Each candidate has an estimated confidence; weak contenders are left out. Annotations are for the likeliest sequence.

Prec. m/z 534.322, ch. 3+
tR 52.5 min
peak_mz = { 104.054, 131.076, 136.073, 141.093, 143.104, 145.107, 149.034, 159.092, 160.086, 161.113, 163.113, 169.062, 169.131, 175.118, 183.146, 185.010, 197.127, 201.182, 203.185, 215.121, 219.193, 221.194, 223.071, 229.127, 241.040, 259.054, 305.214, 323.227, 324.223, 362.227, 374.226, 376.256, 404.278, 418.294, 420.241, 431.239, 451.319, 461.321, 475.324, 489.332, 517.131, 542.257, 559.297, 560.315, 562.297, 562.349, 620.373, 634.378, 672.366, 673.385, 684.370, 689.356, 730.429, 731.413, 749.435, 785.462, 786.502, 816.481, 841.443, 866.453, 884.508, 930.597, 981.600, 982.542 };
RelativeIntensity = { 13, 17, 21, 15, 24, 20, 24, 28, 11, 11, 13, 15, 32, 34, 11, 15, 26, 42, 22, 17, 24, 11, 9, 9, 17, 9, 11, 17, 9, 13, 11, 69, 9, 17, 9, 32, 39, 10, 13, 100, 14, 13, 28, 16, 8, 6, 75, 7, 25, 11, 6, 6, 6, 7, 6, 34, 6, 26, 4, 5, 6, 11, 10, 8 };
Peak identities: 175.118 is y1, 431.239 is y4, 559.297 is y5, 672.366 is y6, 785.462 is y7, 981.600 is y9, 376.256 is b1, 489.332 is b2, 620.373 is b3, 816.481 is b5, 229.127 is y2-NH3, 104.054 is Imm-M, 305.214 is tag ion
Best candidate: [+304.2054]-ALMPVLLQGQAR
Match probability: 99%
Mods: an iTRAQ 8-plex tag on the N-terminus
Elemental formula: C64[13C]7H125N20[15N]O18S
Matched intensity: 39%
Bonds covered: 8 of 11
From protein: Phosphatidylserine lipase ABHD16A (ABHD16A, O95870)
Measured neutral mass: 1599.944 Da
Residues the ladder does not order: P4-V5, G9-A11

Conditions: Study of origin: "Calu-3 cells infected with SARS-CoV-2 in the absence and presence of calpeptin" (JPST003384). Taxonomy: Homo sapiens. Experimental condition: strain: Calu-3; material: cells. The proteins had been digested by trypsin. Note that the instrument was TripleTOF 5600.